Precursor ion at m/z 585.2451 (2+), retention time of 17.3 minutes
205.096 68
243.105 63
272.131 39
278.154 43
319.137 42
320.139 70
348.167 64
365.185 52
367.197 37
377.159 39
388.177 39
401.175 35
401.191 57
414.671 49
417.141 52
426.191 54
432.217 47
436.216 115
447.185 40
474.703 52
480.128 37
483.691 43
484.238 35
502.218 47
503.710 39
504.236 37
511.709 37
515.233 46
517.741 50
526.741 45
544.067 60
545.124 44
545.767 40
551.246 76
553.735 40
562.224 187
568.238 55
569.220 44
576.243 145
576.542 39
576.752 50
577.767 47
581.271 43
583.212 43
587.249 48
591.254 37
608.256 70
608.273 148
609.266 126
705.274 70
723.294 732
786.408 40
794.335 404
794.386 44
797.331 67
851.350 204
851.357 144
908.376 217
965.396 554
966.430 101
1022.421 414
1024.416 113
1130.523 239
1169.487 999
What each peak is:
- 278.154: y2+
- 365.185: y3+
- 436.216: y4+
- 551.246: y5+
- 608.273: y6+
- 723.294: y7+
- 794.335: y8+
- 851.357: y9+
- 908.376: y10+
- 965.396: y11+
- 1022.421: y12+
- 511.709: y12++
- 205.096: b2+
- 319.137: b4+
- 562.224: b7+
- 591.254: y6-NH3+
- 705.274: y7-H2O+
- 576.243: precursor-H2O++
- 1169.487: precursor+
Best match: FGGGGADGDASMK
Conf.: very strong
Modified residues: none
Calculated mass: 1168.4819 Da
Share of listed intensity explained: 63%
Bond coverage: 11 of 12
Organism: Caulobacter vibrioides
Specificity: one end was not made by the enzyme

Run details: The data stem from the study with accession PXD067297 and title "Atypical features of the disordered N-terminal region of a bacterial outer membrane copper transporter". In terms of species, the sample is from Caulobacter vibrioides NA1000. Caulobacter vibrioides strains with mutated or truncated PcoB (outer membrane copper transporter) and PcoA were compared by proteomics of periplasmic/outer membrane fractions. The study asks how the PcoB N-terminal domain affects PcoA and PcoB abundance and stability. Conditions of this sample: strain: NA1000; medium: PYE. enzyme=trypsin. The instrument in this experiment was timsTOF Pro.